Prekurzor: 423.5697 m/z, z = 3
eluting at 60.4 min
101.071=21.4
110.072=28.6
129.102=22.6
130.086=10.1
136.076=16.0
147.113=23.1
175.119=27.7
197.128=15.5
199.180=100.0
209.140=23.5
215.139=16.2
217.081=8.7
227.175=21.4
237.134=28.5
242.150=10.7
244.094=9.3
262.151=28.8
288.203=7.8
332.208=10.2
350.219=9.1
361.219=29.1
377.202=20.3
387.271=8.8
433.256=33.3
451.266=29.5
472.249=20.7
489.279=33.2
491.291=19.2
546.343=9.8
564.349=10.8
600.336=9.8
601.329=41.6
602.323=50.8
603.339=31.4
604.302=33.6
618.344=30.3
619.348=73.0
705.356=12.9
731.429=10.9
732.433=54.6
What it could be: {"HVLTLTDQVSR": "99%"}
PTMs: none | Calculated monoisotopic mass: 1267.6884 Da | Precursor error: -0.9 ppm | Explained intensity: 39% | Cleavages seen: 9 of 10 | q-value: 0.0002 | Observed mass: 1267.687 Da
What each peak is:
101.071 → imm(Q)
110.072 → imm(H)
175.119 → y1
209.140 → a2
237.134 → b2
262.151 → y2
332.208 → b3-H2O
350.219 → b3
361.219 → y3
433.256 → b4-H2O
451.266 → b4
472.249 → y4-NH3
489.279 → y4
546.343 → b5-H2O
564.349 → b5
604.302 → y5
705.356 → y6

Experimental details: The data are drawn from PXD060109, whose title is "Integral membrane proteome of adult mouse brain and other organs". The sample material stems from Mus musculus. Sample details: genotype: wild type; material: lung; extract: integral membrane fraction (carbonate-extracted); time: adult. The proteins underwent trypsin digestion.